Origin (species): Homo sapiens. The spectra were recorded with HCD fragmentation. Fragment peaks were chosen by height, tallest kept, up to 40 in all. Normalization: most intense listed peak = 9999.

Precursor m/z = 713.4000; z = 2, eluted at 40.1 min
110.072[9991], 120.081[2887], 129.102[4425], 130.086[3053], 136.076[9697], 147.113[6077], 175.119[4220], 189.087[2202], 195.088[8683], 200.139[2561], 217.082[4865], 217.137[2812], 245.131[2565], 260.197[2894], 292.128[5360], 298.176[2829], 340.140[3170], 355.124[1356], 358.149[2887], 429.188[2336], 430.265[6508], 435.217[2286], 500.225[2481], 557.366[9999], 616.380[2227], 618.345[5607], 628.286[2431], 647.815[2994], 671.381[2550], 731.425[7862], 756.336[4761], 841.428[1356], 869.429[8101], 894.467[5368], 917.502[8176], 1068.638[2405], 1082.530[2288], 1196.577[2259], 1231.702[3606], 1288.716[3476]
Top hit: HGYAAQQLPSLLK (confidence 0.99)
PTMs: none
Theoretical neutral mass: 1424.7776 Da
Intensity explained: 60%
Bond coverage: 10 of 12
Protein match: DDB1- and CUL4-associated factor 12 (DCAF12, Q5T6F0)
Location: 68-80
Taxon: Homo sapiens
Residues the ladder does not order: P9-L11
Identified fragments: 557.366 y5, 110.072 imm(H), 136.076 imm(Y), 195.088 b2, 869.429 b8, 147.113 y1, 292.128 internal GYA, 756.336 b7, 129.102 y1-H2O, 1231.702 y11, 1288.716 y12, 340.140 b3-H2O, 130.086 y1-NH3, 260.197 y2, 358.149 b3, 298.176 internal LPS, 500.225 b5, 628.286 b6, 1068.638 y10, 429.188 b4, 435.217 b8++, 841.428 a8